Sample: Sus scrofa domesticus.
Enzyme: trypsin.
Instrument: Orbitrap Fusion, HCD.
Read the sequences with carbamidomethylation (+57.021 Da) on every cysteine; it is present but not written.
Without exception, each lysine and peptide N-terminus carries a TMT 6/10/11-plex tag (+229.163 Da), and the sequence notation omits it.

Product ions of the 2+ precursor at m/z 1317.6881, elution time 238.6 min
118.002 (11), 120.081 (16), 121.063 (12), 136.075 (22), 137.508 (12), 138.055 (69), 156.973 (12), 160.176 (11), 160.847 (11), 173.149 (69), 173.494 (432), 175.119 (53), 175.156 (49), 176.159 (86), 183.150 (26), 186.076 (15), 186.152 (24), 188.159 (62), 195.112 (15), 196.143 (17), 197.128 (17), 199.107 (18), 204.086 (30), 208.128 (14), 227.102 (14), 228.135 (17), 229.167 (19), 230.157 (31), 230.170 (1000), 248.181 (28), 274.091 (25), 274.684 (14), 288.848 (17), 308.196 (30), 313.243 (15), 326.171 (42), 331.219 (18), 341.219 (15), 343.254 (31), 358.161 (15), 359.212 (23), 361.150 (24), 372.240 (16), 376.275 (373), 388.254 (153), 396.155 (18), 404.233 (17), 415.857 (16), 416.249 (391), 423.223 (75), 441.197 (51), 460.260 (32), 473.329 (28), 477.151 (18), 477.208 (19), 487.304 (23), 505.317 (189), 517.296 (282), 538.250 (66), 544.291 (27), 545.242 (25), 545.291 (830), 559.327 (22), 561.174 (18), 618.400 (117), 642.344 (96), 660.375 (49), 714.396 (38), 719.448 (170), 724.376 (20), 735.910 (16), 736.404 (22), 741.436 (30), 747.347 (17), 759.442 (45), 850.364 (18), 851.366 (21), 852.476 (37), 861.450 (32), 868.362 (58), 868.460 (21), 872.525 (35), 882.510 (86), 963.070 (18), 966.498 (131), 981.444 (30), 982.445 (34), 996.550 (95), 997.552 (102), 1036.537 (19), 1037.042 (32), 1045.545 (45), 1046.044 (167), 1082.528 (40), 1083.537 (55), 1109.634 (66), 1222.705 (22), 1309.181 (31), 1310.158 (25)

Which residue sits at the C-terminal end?
That is lysine (K).

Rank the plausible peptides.
WEPPLDDGGSEIINYTLEK 99%

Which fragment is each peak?
136.075	immonium Y
195.112	internal-PP
199.107	internal-EP-CO
227.102	internal-EP
228.135	internal-IN
230.170	tag ion
308.196	internal-PPL
326.171	internal-PLD
341.219	internal-IIN
376.275	y1
388.254	a1
416.249	b1
423.223	internal-PPLD
441.197	internal-PLDD
487.304	y2-H2O
505.317	y2
517.296	a2
538.250	internal-PPLDD
545.291	b2
618.400	y3
642.344	b3
719.448	y4
852.476	b5
882.510	y5
996.550	y6
997.552	y6 isotope
1036.537	y17-H2O^2
1037.042	y17-H2O^2 isotope
1045.545	y17^2
1082.528	b7
1109.634	y7
1309.181	p-NH3^2

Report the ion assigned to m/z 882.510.
m/z 882.510: y5, the last 5 residues (YTLEK), charge 1+.

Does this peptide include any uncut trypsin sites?
None.

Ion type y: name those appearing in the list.
y1, y2, y3, y4, y5, y6, y7 and y17.

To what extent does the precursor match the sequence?
The calculated value is m/z 1317.6888, and the resulting error is -0.5 ppm.